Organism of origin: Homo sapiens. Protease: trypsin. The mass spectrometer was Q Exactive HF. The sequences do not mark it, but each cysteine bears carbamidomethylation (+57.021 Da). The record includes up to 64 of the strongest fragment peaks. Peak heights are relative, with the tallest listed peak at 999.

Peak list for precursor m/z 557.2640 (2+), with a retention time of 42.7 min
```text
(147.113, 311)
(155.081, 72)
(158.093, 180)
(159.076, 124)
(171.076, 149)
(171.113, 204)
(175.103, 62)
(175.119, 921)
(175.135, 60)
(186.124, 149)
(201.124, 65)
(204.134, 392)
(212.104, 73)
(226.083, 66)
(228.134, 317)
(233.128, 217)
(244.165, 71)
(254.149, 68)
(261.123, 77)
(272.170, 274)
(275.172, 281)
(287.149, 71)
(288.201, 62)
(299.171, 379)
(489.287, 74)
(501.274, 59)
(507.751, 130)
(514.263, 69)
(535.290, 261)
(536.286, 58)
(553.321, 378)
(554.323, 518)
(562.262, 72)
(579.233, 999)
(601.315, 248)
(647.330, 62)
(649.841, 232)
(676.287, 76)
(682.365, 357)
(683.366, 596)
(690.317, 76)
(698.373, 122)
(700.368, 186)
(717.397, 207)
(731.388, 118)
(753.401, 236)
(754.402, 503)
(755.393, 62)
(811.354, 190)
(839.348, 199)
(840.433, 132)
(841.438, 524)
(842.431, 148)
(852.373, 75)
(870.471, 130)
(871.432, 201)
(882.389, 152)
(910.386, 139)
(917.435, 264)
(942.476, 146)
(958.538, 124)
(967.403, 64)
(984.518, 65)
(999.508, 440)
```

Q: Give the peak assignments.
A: 147.113 (y1 +K), 204.134 (y2 +G), 275.172 (y3 +A), 535.290 (y5 +PY), 579.233 (b4), 676.287 (b5 +P), 839.348 (b6 +Y), 910.386 (b7 +A), 967.403 (b8 +G), 186.124 (y2-H2O), 287.149 (b2-NH3), 811.354 (a6), 882.389 (a7)

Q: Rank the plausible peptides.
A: FRCDPYAGK (near certain)

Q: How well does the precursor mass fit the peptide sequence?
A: The m/z should be 557.2609 in theory, so the error is +5.5 ppm.

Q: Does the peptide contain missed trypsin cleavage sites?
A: Count: 1. Location: after R2.

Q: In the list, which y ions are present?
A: y1, y2, y3 and y5.

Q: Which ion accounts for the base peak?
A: What appears at m/z 579.233 is b4, namely the first 4 residues (FRCD), charge 1+.